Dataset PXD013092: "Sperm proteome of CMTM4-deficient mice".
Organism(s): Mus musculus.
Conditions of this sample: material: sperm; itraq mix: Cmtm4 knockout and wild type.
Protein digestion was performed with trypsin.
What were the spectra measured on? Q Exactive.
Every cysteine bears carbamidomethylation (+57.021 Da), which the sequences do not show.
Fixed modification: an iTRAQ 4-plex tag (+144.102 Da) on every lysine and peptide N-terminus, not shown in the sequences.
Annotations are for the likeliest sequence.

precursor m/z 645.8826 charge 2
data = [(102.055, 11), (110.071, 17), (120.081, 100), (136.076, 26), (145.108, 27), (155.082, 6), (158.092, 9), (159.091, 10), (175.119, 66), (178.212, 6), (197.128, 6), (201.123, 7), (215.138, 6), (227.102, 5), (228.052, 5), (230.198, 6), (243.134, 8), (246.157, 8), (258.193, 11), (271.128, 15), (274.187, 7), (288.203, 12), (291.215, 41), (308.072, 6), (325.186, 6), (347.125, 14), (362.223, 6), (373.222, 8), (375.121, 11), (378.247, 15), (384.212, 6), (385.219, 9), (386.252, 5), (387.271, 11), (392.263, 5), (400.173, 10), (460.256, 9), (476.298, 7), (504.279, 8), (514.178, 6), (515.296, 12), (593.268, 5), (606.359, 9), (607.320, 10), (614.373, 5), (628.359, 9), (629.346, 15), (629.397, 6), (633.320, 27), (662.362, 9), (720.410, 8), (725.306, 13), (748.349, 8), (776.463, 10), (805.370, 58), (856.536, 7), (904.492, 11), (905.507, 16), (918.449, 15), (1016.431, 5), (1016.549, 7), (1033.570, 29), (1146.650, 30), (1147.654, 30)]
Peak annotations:
175.119 y1
274.187 y2
387.271 y3
629.397 y5
776.463 y6
905.507 y7
1033.570 y8
258.193 b1
386.252 b2
515.296 b3
662.362 b4
904.492 b6
158.092 y1-NH3
1016.549 y8-NH3
230.198 a1
102.055 immonium E
120.081 immonium F
145.108 whole tag
Best candidate: IQEFIELVR (prob. 99%)
Calculated monoisotopic mass: 1289.7465 Da
Share of listed intensity explained: 39%
Backbone bonds with an ion: 7 of 8
Taxon: Mus musculus
Neutral mass: 1289.751 Da
Stretches of unproven order: I5-E6